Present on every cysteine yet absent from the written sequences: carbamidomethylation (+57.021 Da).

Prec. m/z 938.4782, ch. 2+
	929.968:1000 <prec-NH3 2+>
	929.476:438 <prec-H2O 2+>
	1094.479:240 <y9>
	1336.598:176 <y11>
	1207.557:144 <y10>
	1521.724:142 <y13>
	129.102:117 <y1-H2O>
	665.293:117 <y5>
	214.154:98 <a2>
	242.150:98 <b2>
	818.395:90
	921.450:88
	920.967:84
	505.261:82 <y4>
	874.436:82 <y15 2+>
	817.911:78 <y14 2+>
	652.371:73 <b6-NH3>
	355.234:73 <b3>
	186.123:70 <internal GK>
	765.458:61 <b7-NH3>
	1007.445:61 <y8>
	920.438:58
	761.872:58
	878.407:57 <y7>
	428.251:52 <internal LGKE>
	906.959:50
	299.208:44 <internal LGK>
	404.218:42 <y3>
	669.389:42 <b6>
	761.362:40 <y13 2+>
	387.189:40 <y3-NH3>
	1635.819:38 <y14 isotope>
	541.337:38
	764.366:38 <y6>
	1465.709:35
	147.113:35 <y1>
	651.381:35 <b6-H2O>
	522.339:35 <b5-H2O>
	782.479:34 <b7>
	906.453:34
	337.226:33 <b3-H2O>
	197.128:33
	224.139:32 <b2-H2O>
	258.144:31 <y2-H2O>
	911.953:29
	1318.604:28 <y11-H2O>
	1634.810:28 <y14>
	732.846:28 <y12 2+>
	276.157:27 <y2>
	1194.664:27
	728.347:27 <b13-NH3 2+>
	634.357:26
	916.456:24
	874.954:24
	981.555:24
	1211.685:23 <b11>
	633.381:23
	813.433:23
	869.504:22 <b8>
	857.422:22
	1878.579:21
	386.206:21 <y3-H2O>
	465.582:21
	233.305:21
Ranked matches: {"QLLGKEISENVCTQEK": 0.99}
Modified residues: only the fixed ones; Formula: C78H134N22O29S; Monoisotopic mass: 1874.9408 Da; Residues whose order the peaks leave open: none

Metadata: The sample: run type: standard. The experiment used HCD for fragmentation. Origin: chemical peptide synthesis.